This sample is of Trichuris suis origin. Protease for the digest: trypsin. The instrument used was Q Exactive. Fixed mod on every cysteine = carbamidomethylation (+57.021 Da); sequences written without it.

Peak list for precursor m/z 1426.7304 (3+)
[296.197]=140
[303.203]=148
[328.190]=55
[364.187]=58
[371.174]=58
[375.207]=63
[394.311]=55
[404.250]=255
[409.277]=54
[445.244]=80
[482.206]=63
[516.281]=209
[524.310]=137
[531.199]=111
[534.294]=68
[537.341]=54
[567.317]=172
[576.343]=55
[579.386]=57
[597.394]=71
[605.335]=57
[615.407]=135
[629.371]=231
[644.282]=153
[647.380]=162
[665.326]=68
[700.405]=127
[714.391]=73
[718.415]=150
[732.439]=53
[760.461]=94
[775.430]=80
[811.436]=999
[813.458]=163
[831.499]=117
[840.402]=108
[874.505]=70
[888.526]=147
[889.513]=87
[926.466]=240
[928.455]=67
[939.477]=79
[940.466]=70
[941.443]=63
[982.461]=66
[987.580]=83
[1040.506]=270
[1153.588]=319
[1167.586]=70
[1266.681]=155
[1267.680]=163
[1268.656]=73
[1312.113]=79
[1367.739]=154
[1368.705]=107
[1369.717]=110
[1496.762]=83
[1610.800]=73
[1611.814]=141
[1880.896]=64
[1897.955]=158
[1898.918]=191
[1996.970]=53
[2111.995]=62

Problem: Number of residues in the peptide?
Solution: Length: 39 residues.

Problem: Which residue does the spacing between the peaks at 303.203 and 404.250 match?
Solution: Subtraction gives 101.047, which matches the residue mass of threonine (T) (101.048).

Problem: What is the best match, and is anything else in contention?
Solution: LSLYVALAGVQPSWCLPVVLDVGTENETLLNDPFYTGVK, probability 90%

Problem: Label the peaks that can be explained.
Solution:
b3-18 296.197
y3 303.203
int. VLD 328.190
int. SLY 364.187
int. PSW 371.174
y4 404.250
int. PVVLD 524.310
int. PSWC 531.199
y5 567.317
b5 576.343
b6-18 629.371
b6 647.380
int. PFYTGV 665.326
y6 714.391
b7 760.461
y7 811.436
b8 831.499
b9 888.526
y8 926.466
y17-18^2+ 940.466
b10 987.580
y9 1040.506
y10 1153.588
y11 1266.681
y11 M+1 1267.680
y12 1367.739
y13 1496.762
y14 1610.800
y14 M+1 1611.814
y17-17 1880.896
y17 1897.955
y18 1996.970
y19 2111.995

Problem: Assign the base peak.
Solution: The identity of the m/z 811.436 peak is y7: the last 7 residues (PFYTGVK), charge 1+.

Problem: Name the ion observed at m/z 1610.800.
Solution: mz=1610.800; ion=y14; description=the last 14 residues (NETLLNDPFYTGVK), charge 1+